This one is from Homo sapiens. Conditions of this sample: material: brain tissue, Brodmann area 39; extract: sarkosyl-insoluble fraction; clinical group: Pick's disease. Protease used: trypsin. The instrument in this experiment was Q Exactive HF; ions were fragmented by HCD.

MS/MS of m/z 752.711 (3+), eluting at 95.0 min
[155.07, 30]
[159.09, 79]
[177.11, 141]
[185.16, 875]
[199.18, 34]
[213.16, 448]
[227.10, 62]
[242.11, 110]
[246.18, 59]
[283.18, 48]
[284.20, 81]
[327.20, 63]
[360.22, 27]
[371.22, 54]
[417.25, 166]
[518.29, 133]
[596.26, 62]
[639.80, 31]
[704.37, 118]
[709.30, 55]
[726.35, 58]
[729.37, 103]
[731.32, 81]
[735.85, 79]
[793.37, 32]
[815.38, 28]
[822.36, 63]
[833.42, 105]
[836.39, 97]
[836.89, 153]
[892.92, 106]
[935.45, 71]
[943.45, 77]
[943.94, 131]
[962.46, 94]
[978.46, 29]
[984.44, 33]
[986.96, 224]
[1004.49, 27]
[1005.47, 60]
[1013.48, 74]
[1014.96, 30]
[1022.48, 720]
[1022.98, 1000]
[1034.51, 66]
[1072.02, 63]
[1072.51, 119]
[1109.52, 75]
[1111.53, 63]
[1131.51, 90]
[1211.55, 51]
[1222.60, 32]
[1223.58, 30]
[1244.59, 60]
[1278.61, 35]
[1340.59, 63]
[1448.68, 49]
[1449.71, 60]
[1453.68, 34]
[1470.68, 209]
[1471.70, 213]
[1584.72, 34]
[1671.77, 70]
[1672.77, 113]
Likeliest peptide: IVASTLSNPELFEEWTGNVK with a sodium ion in place of a proton (+21.982 Da) (unlocalised)
Match probability: 0.90
Close rivals: none
Organism: Homo sapiens
Explained peaks: 159.09: Imm-W | 185.16: a2 | 213.16: b2 | 246.18: y2 | 284.20: b3 | 360.22: y3 | 371.22: b4 | 417.25: y4 | 518.29: y5 | 704.37: y6 | 735.85: y12^2 | 833.42: y7 | 836.39: y14^2 | 836.89: y14^2 13C | 892.92: y15^2 | 943.45: y16^2 | 962.46: y8 | 978.46: y17-17^2 | 986.96: y17^2 | 1013.48: y18-18^2 | 1022.48: y18^2 | 1022.98: y18^2 13C | 1034.51: b10 | 1072.02: y19^2 | 1072.51: y19^2 13C | 1109.52: y9 | 1222.60: y10 | 1453.68: y12-17 | 1470.68: y12 | 1584.72: y13 | 1671.77: y14 | 1672.77: y14 13C